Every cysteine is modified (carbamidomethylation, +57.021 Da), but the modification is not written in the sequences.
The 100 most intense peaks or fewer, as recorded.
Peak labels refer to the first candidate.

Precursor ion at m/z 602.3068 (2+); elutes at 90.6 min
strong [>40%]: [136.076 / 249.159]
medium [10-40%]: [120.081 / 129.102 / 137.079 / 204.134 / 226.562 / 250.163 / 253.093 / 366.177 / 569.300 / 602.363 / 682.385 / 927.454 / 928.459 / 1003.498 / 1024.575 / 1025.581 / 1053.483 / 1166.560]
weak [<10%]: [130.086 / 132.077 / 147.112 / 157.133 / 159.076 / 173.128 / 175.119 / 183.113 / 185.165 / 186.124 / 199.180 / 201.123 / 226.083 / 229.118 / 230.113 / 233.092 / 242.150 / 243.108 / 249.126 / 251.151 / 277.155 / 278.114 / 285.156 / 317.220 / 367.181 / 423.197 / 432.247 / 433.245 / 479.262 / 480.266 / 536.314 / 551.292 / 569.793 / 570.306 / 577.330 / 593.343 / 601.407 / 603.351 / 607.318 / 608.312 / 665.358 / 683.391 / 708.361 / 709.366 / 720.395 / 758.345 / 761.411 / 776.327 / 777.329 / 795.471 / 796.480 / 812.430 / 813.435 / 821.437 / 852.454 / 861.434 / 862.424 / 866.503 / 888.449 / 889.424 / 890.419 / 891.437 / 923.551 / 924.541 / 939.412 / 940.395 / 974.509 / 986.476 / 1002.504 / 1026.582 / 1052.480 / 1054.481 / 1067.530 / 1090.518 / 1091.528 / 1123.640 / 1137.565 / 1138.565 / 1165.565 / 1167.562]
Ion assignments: 120.081 (immonium F), 136.076 (immonium Y), 137.079 (immonium Y isotope), 175.119 (y1), 249.159 (a2), 250.163 (a2 isotope), 277.155 (b2), 536.314 (y4), 665.358 (y5), 812.430 (y6), 813.435 (y6 isotope), 927.454 (y7), 928.459 (y7 isotope), 1090.518 (y8), 1091.528 (y8 isotope)
Matches:
- LYDFETFLR | confident
Mods: none | Error: +1.6 ppm | Explained intensity: 33% | Bonds covered: 6 of 8 | Protein match: Heme chaperone HemW (Ferpe_1894, H9UEK0) | Organism: Fervidobacterium pennivorans | Neutral mass: 1202.599 Da

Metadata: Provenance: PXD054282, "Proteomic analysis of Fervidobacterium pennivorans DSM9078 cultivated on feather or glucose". Source species: Fervidobacterium pennivorans DSM 9078. The sample: strain: DSM 9078; genome: CP003260. Digestion of the proteins employed trypsin. Instrument of acquisition: Orbitrap Exploris 480.